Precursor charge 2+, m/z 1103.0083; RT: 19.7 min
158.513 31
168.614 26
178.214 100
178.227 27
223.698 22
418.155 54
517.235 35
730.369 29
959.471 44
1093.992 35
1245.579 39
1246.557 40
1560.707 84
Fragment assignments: b4 at 418.155, b5 at 517.235, y6-NH3 at 730.369, y8 at 959.471, prec-H2O(2+) at 1093.992, y12 at 1245.579, b13 at 1246.557, y15 at 1560.707
Match: SSQDVKGEEGSAAPDQHTHPK - probable, 90%
Chemical formula: C90H141N29O36
Backbone bonds with an ion: 5 of 20
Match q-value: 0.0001
Organism: Homo sapiens
Neutral mass: 2204.002 Da

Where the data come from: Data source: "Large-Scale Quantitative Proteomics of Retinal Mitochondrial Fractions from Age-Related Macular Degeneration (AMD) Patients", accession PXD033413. Species: Homo sapiens. Conditions of this sample: material: retinal pigment epithelium, organelle-enriched fraction; clinical group: early AMD (Minnesota Grading System stage 2). Digestion of the proteins employed trypsin. The spectra were recorded on Orbitrap Fusion Lumos.